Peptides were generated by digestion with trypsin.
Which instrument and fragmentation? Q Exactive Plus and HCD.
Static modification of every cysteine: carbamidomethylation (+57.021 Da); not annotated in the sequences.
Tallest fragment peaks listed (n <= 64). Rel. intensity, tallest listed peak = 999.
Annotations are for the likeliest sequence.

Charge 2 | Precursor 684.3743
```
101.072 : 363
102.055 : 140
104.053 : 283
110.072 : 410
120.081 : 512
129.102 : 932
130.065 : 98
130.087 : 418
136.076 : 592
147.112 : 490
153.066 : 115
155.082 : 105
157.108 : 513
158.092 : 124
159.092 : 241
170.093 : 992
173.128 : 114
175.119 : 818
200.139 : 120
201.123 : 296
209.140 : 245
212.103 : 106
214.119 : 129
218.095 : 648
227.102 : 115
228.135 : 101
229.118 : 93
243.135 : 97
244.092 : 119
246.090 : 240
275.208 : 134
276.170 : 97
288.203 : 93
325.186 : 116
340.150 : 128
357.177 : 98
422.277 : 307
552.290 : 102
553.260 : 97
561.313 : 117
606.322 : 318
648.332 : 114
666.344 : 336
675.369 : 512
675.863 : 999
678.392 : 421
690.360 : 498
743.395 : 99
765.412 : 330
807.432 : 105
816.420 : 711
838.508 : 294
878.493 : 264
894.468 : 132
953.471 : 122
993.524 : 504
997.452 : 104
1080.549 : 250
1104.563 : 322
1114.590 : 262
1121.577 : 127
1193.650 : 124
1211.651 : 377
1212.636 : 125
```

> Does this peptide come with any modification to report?
Negative.

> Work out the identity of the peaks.
m/z 175.119: y1
m/z 288.203: y2
m/z 561.313: y4
m/z 690.360: y5
m/z 1114.590: y9
m/z 1211.651: y10
m/z 606.322: y10++
m/z 678.392: b6
m/z 807.432: b7
m/z 894.468: b8
m/z 1080.549: b9
m/z 157.108: y1-H2O
m/z 158.092: y1-NH3
m/z 675.369: precursor-H2O++
m/z 675.863: precursor-NH3++
m/z 102.055: immonium E
m/z 159.092: immonium W

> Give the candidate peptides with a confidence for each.
1) RPPVLDESWIR (99%)